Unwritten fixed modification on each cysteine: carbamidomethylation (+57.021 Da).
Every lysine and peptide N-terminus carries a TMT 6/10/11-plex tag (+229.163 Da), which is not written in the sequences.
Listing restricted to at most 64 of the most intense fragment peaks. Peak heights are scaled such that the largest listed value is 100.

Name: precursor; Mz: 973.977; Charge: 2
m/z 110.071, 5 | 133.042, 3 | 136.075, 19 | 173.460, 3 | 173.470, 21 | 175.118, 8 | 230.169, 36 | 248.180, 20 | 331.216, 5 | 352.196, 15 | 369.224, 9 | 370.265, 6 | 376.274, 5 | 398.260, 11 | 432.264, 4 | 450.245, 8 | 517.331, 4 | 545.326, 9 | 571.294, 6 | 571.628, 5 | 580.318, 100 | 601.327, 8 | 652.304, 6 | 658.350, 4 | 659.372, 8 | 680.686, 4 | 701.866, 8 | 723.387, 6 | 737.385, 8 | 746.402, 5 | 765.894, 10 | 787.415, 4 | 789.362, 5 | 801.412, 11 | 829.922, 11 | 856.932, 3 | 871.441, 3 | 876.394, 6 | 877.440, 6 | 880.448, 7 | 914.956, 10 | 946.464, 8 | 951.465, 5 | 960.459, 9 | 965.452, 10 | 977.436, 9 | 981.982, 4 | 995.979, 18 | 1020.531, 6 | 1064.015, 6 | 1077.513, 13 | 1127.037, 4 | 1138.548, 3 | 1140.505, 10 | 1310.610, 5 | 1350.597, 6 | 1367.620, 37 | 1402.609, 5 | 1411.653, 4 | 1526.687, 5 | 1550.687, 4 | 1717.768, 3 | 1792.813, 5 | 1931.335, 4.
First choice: PAFNSMFNNDPNPPR
Certainty: 0.90
Mods: only the fixed ones
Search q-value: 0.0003
Protein match: Actin-related protein 2/3 complex subunit 3 (CTHT_0020780, G0S3F0)
Residues: 2-16
Taxon: Chaetomium thermophilum
Observed mass: 1945.939 Da
Fragment ions: 175.118 y1 | 369.224 y3 | 580.318 y5 | 1402.609 y12 | 398.260 b2 | 545.326 b3 | 659.372 b4 | 746.402 b5 | 877.440 b6 | 1138.548 b8 | 1367.620 b10 | 352.196 y3-NH3 | 1350.597 b10-NH3 | 370.265 a2 | 517.331 a3 | 965.452 p-NH3²⁺ | 230.169 intact tag

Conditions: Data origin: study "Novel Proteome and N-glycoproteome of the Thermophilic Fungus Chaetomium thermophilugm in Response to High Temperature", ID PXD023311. The sample was taken from Thermochaetoides thermophila. Sample conditions: strain: CGMCC 3.17990; material: mycelium; medium: CCM medium; time: 3 days growth; temperature: 30, 50 and 55 °C mixed in one TMT set; fraction: 17. The peptides result from digestion with trypsin. Mass spectrometer Q Exactive Plus, fragmentation HCD.